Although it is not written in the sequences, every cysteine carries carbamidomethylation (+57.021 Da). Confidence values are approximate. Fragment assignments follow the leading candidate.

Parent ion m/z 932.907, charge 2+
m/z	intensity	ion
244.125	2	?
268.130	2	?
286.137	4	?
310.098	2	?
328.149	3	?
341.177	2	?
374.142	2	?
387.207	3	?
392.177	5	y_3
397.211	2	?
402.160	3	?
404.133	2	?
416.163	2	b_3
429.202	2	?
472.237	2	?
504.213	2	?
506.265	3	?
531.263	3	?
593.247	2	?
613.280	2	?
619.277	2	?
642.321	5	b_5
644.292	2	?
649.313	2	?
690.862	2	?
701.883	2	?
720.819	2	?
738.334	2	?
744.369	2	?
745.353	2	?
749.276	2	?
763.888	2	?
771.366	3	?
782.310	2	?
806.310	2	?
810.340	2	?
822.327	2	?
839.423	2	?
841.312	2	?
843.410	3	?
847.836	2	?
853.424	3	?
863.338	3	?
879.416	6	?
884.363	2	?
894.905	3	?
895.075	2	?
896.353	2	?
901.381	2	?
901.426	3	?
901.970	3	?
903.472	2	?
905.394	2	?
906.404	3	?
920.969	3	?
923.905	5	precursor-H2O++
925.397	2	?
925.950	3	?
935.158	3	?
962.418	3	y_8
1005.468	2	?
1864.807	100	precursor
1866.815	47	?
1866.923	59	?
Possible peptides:
* HYDLITCESPWACGR	fairly high
Chemical formula: C80H117N23O25S2; Monoisotopic mass: 1863.8032 Da; Share of listed intensity explained: 33%; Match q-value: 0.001; Protein: Glycosyl transferase group 1 (Amuc_0638, B2UPJ8); Protein positions: 162-176; Taxon: Akkermansia muciniphila; Neutral mass: 1863.799 Da; Order taken from the database: H1-D3, T6-C7, E8-A12, C13-R15

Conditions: Sampled organism(s): Akkermansia muciniphila ATCC BAA-835. Experimental condition: strain: ATCC BAA-835; treatment: monoculture; medium: BHI base medium; material: cell pellet; time: 24 h. Proteins were proteolysed with trypsin. Instrument: timsTOF Pro.